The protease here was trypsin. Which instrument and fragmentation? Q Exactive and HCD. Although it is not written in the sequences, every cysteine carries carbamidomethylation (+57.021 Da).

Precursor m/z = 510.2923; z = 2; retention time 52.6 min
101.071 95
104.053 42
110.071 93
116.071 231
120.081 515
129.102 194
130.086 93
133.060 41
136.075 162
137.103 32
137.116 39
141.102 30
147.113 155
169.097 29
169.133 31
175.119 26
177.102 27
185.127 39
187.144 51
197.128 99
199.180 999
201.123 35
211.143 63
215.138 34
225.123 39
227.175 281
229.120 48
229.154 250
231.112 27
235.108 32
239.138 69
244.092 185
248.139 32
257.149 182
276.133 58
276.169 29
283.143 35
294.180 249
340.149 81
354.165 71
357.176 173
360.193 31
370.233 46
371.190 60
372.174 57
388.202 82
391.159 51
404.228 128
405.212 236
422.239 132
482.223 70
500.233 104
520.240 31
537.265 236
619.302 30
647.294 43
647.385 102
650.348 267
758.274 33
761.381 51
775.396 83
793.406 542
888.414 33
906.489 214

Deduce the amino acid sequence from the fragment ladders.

The precursor ion (m/z 510.2923, charge 2+) has a neutral mass of 1018.570 Da.

y ladder (C-terminus first), start = water + proton (19.018):
y1 147.113: +128.095 = K
y2 294.180: +147.067 = F
y3 422.239: +128.059 = Q
y4 537.265: +115.026 = D
y5 650.348: +113.083 = L/I
y6 793.406: +143.058 = E(+14.02)
y7 906.489: +113.083 = L/I
What is left from the last y ion to MH+: 113.09 = L/I

b series, N-terminal end first, starting from the mass of a proton (1.007):
b2 227.175: +226.168 = possibly L/I + L/I
b3 370.233: +143.058 = E(+14.02)

The peptide ILE[Methyl]LDQFK is the match, with a theoretical mass of 1018.570 Da. The steps do not tell L from I, so the letters chosen there are not shown by the ladders.

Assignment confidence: good, 90%
Interpreted peaks:
imm Q	101.07
imm F	120.08
y1-18	129.10
y1-17	130.09
y1	147.11
a2	199.18
internal LD-28	201.12
b2	227.18
internal LD	229.12
internal LE[Methyl]-28	229.15
internal LE[Methyl]-18	239.14
internal DQ	244.09
internal QF-28	248.14
internal LE[Methyl]	257.15
internal QF	276.13
y2-18	276.17
y2	294.18
internal E[Methyl]LD-18	354.17
internal LDQ	357.18
b3	370.23
internal E[Methyl]LD	372.17
y6-18(2+)	388.20
internal DQF	391.16
y3-18	404.23
y3-17	405.21
y3	422.24
internal E[Methyl]LDQ	500.23
y4-17	520.24
y4	537.27
y5	650.35
y6-18	775.40
y6	793.41
y7	906.49